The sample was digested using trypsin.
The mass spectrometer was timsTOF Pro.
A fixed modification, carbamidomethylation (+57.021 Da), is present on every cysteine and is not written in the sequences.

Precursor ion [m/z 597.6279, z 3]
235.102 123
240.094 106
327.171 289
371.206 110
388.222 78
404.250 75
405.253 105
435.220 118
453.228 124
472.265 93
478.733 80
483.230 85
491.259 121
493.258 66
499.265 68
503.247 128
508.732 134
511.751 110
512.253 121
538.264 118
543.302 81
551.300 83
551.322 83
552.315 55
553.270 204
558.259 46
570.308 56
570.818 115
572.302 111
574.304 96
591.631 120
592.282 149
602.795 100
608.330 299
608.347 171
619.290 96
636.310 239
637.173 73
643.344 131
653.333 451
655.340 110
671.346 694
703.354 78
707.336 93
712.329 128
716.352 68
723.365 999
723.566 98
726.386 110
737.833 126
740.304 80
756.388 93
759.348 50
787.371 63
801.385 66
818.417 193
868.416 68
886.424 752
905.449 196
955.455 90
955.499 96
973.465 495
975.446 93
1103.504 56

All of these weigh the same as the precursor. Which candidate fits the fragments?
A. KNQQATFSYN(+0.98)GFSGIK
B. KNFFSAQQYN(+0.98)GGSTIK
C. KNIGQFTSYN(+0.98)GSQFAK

A, i.e. KNQQATFSYN(+0.98)GFSGIK. Matched b and y ion counts: 15 for A, 0 for B and 2 for C.

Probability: 99%
Peaks accounted for:
ion	m/z
b6-H2O++	327.171
b3+	371.206
y4+	404.250
b8++	453.228
b4+	499.265
y5+	551.322
b5-NH3+	553.270
b5+	570.308
prec-H2O+++	591.631
b10++	592.282
y6+	608.347
b6-H2O+	653.333
b6+	671.346
y7+	723.365
b13++	737.833
b7-NH3+	801.385
b7+	818.417
y8-H2O+	868.416
y8+	886.424
b8+	905.449
y9-H2O+	955.455
y9+	973.465
y10-NH3+	1103.504